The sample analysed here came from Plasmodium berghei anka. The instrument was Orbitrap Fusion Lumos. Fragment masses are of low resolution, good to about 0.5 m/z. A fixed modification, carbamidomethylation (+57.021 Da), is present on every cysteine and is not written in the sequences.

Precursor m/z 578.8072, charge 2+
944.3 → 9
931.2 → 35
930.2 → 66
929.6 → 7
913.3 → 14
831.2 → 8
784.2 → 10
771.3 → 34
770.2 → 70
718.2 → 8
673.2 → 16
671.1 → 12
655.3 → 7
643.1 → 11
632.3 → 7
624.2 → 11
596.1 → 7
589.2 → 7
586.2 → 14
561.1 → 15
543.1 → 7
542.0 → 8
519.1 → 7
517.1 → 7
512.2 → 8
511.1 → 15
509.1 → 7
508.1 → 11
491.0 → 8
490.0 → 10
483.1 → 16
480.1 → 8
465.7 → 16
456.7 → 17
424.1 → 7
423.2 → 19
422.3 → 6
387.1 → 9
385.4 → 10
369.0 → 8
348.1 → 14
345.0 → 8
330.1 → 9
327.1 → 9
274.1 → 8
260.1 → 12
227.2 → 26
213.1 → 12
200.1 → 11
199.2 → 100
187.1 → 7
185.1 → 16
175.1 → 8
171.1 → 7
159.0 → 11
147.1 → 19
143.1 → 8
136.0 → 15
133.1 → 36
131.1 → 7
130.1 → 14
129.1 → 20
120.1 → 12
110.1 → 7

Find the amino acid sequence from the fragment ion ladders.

Precursor: m/z 578.8072; charge: 2+; neutral mass: 1155.600 Da.

y fragments, read from the C-terminus, starting with one water and one proton (19.018):
y1 147.1: +128.1 = K/Q
y2 260.1: +113.0 = L/I
y3 423.2: +163.1 = Y
y4 586.2: +163.0 = Y
y5 673.2: +87.0 = S
y6 770.2: +97.0 = P
y7 930.2: +160.0 = C(+57.02)
Subtract the last y ion from the whole peptide (MH+): 226.4 = a gap, perhaps E + P, or L/I + L/I

For the b series, read from the N-terminus and start from a proton (1.007):
b2 227.2: +226.2 = a gap, perhaps E + P, or L/I + L/I
b3 387.1: +159.9 = C(+57.02)

These steps get as far as {226.2}CPSYYL(K/Q), leaving the gaps open. L is written for L/I.

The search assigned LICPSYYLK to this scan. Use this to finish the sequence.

Gap 226.2 -> LI (226.168)
The whole peptide comes to 1155.600 Da, against 1155.600 measured.

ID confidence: high
Peak assignments:
136.0 Imm-Y
147.1 y1
199.2 a2
227.2 b2
260.1 y2
369.0 b3-H2O
387.1 b3
423.2 y3
424.1 y3 13C
465.7 y7++
586.2 y4
655.3 y5-H2O
673.2 y5
770.2 y6
771.3 y6 13C
913.3 y7-NH3
930.2 y7
931.2 y7 13C